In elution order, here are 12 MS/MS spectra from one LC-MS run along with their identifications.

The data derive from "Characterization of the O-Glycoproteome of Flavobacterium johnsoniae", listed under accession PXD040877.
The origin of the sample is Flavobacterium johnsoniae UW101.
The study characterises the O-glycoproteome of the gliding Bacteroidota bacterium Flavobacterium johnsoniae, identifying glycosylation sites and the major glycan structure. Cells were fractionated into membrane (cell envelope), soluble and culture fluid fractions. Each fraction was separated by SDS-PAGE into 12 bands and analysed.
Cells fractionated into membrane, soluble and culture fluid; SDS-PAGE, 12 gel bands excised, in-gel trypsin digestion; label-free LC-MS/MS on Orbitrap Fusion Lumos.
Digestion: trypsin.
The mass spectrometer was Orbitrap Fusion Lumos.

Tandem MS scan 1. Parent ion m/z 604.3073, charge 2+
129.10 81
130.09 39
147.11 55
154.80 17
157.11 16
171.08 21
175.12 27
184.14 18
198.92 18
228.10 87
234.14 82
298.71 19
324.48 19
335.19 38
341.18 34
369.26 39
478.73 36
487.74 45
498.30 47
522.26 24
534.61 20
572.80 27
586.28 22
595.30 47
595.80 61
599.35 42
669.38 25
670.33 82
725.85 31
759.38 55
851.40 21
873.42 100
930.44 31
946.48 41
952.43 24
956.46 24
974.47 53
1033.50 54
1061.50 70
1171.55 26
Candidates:
* RVLETC(+57.02)NTSK - 0.99
Bonds covered: 8 of 9 | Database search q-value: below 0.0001
Peaks accounted for: 873.42 is b7, 234.14 is y2, 129.10 is y1-H2O, 1061.50 is b9, 595.80 is prec-NH3(2+), 759.38 is b6, 147.11 is y1, 1033.50 is y9-H2O, 974.47 is b8, 498.30 is b4, 595.30 is prec-H2O(2+), 487.74 is b8(2+), 599.35 is b5, 369.26 is b3, 130.09 is y1-NH3, 335.19 is y3, 478.73 is b8-H2O(2+), 952.43 is y8, 956.46 is b8-H2O

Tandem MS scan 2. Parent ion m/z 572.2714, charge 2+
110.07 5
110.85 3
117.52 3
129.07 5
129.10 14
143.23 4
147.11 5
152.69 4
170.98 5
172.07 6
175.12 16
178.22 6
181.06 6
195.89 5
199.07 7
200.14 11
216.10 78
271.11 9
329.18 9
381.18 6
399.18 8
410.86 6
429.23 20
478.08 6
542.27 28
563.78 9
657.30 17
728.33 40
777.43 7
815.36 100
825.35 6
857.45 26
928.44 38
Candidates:
* TNLSADTHER - 0.99
Bonds covered: 6 of 9 | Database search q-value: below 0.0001
Peaks accounted for: 815.36 is y7, 216.10 is b2, 728.33 is y6, 928.44 is y8, 542.27 is y4, 657.30 is y5, 175.12 is y1, 329.18 is b3, 399.18 is b4-NH3, 199.07 is b2-NH3, 110.07 is imm H

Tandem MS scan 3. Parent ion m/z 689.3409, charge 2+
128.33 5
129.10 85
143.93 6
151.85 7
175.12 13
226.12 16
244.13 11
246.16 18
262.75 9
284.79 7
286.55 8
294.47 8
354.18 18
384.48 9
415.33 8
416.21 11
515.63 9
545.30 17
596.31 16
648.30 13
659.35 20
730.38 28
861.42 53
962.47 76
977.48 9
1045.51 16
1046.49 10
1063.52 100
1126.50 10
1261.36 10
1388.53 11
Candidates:
* ADKTTMANGIEAR - 0.99
Bonds covered: 9 of 12 | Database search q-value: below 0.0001
Peaks accounted for: 1063.52 is y10, 962.47 is y9, 861.42 is y8, 730.38 is y7, 659.35 is y6, 246.16 is y2, 545.30 is y5, 596.31 is y11(2+), 1045.51 is y10-H2O, 175.12 is y1, 648.30 is b6, 416.21 is b4, 244.13 is internal-DK, 1046.49 is y10-NH3

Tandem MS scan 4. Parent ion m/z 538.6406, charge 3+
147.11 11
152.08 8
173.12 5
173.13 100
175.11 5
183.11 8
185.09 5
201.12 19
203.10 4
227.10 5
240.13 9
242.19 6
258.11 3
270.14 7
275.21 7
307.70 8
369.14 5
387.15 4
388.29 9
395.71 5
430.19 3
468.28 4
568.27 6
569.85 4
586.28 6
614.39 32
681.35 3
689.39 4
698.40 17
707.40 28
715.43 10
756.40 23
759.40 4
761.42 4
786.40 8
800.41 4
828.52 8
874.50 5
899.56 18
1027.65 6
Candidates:
* SIEEQKALTPELKK - 0.99
Bonds covered: 9 of 13 | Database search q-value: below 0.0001
Peaks accounted for: 173.13 is a2, 614.39 is y5, 707.40 is y12(2+), 201.12 is b2, 899.56 is y8, 147.11 is y1, 715.43 is y6, 388.29 is y3, 828.52 is y7, 786.40 is b7, 183.11 is b2-H2O, 307.70 is y5(2+), 275.21 is y2, 1027.65 is y9, 242.19 is internal-LK, 227.10 is internal-PE, 369.14 is internal-EEQ-H2O, 468.28 is internal-PELK, 569.85 is y10-NH3(2+), 387.15 is internal-EEQ, 258.11 is internal-EQ

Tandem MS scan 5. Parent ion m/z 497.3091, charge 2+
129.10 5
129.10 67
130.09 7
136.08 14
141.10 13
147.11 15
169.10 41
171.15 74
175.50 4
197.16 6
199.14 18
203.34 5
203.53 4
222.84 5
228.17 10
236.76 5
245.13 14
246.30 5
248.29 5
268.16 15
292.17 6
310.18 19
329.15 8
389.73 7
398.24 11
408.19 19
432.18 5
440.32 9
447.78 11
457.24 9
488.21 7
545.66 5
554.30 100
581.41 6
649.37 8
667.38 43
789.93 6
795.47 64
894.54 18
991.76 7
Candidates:
* VVKLPFYK - 0.99
Bonds covered: 7 of 7 | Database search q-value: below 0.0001
Peaks accounted for: 554.30 is y4, 171.15 is a2, 129.10 is y1-H2O, 795.47 is y6, 667.38 is y5, 310.18 is y2, 408.19 is internal-PFY, 199.14 is b2, 894.54 is y7, 147.11 is y1, 245.13 is internal-PF, 136.08 is imm Y, 398.24 is y6(2+), 447.78 is y7(2+), 228.17 is internal-VK, 457.24 is y3, 440.32 is b4, 389.73 is y6-NH3(2+), 130.09 is y1-NH3, 292.17 is y2-H2O

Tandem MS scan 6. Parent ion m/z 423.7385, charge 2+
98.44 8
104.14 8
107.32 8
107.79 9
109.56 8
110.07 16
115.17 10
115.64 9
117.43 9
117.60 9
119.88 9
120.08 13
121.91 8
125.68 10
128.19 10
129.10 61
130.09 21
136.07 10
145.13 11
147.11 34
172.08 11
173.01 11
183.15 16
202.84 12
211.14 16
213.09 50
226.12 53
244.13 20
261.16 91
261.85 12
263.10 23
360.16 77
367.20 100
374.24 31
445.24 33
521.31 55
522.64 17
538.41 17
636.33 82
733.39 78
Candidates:
* LPDFINK - 0.99
Bonds covered: 6 of 6 | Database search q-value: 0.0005
Peaks accounted for: 367.20 is y6(2+), 261.16 is y2, 636.33 is y5, 733.39 is y6, 360.16 is internal-PDF, 129.10 is y1-H2O, 521.31 is y4, 213.09 is internal-PD, 147.11 is y1, 374.24 is y3, 263.10 is internal-DF, 130.09 is y1-NH3, 244.13 is y2-NH3, 183.15 is a2, 211.14 is b2, 120.08 is imm F

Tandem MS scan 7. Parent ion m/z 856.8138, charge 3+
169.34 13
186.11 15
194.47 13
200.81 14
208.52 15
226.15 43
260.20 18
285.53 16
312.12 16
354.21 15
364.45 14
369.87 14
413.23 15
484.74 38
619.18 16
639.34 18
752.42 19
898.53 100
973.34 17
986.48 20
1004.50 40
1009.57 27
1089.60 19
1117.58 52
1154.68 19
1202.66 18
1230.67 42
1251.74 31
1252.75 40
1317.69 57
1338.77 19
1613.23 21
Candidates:
* TLRDVASSSSILSPKQPGLISGNIK - 0.90
Bonds covered: 7 of 24 | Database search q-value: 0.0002
Peaks accounted for: 898.53 is y9, 1317.69 is b13, 1117.58 is b11, 226.15 is internal-PK, 1230.67 is b12, 1252.75 is y12 iso1, 1004.50 is b10, 1251.74 is y12, 1009.57 is y10-NH3, 986.48 is b10-H2O, 1338.77 is y13, 1154.68 is y11, 1202.66 is b24-H2O(2+), 639.34 is b6-NH3, 260.20 is y2, 354.21 is b3-NH3

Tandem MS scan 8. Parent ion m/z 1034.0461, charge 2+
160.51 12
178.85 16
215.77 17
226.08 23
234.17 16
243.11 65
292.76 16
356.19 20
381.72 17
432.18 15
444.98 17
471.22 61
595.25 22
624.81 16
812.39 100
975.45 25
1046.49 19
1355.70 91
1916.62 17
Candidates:
* NQLDIKPVLAYPYGNYAK - 0.90
Bonds covered: 7 of 17 | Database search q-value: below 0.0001
Peaks accounted for: 812.39 is y7, 1355.70 is y12, 243.11 is b2, 471.22 is b4, 975.45 is y8, 226.08 is b2-NH3, 595.25 is internal-PYGNY, 356.19 is b3, 1046.49 is y9, 432.18 is internal-PYGN

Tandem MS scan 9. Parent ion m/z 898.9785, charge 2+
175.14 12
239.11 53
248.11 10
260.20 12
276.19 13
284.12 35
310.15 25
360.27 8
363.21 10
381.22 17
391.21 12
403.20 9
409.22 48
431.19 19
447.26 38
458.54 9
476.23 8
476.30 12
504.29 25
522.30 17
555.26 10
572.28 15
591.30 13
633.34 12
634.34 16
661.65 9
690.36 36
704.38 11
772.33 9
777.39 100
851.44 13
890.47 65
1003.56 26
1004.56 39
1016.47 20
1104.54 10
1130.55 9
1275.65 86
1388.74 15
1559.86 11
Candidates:
* HTAVIPFGGNVITDDIK - 0.90
Bonds covered: 7 of 16 | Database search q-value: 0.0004
Peaks accounted for: 1275.65 is y12, 890.47 is prec-NH3(2+), 239.11 is b2, 409.22 is b4, 504.29 is b5-H2O, 310.15 is b3, 522.30 is b5, 381.22 is a4, 572.28 is internal-PFGGNV, 1388.74 is y13, 591.30 is y5, 260.20 is y2, 391.21 is b4-H2O, 704.38 is y6

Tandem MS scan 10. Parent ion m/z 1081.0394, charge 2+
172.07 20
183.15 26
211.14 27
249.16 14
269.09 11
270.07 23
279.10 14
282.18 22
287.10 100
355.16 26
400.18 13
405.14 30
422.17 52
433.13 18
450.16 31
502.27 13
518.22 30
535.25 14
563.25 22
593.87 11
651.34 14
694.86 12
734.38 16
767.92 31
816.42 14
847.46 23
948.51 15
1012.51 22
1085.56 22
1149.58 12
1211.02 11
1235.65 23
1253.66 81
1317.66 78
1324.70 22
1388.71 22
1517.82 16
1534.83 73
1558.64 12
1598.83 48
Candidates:
* GNDYLPLAPAHTLM(+15.99)NGFSVK - 0.90
Bonds covered: 9 of 19 | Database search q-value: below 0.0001
Peaks accounted for: 287.10 is b3, 1253.66 is y12-CH4SO, 1317.66 is y12, 1534.83 is y15-CH4SO, 422.17 is a4, 1598.83 is y15, 450.16 is b4, 211.14 is internal-LP, 183.15 is internal-LP-CO, 270.07 is b3-NH3, 847.46 is y16-H2O(2+), 1388.71 is y13, 563.25 is b5, 1324.70 is y13-CH4SO, 1012.51 is b10, 282.18 is internal-PLA, 172.07 is b2, 433.13 is b4-NH3, 734.38 is y7-CH4SO, 948.51 is y9-CH4SO, 651.34 is y6, 279.10 is internal-DY, 535.25 is a5, 694.86 is y13(2+), 1149.58 is b11, 269.09 is b3-H2O

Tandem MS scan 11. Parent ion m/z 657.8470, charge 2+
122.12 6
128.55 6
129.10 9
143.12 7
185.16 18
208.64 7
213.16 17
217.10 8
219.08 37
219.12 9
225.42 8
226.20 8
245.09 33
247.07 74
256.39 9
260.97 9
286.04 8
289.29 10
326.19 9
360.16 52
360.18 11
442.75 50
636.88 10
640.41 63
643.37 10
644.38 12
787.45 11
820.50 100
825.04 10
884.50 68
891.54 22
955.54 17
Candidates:
* DMLAPM(+15.99)PIVGVR - 0.90
Bonds covered: 5 of 11 | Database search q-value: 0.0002
Peaks accounted for: 820.50 is y8-CH4SO, 247.07 is b2, 884.50 is y8, 640.41 is y6, 360.16 is b3, 442.75 is y8(2+), 219.08 is a2, 245.09 is internal-PM(+15.99), 891.54 is y9-CH4SO, 185.16 is internal-IV-CO, 955.54 is y9, 213.16 is internal-IV, 787.45 is y7, 217.10 is internal-PM(+15.99)-CO

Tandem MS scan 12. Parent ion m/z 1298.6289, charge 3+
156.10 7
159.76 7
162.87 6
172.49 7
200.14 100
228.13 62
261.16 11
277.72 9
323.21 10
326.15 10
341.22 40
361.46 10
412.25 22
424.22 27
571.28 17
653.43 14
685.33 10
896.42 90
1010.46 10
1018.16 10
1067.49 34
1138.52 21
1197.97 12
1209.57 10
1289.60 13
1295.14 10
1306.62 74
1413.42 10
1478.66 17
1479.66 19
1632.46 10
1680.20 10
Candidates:
* NILAKLNYVNQNYKDYSQFVGDPAAGNPNNFYGGK - 0.90
Bonds covered: 15 of 34 | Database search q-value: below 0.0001
Peaks accounted for: 200.14 is a2, 896.42 is y8, 1306.62 is y13, 228.13 is b2, 341.22 is b3, 1067.49 is y10, 424.22 is y4, 412.25 is b4, 1138.52 is y11, 1479.66 is y15 iso1, 1478.66 is y15, 571.28 is y5, 653.43 is b6, 261.16 is y3, 323.21 is b3-H2O, 326.15 is internal-NPN, 685.33 is y6, 1010.46 is y9, 1209.57 is y12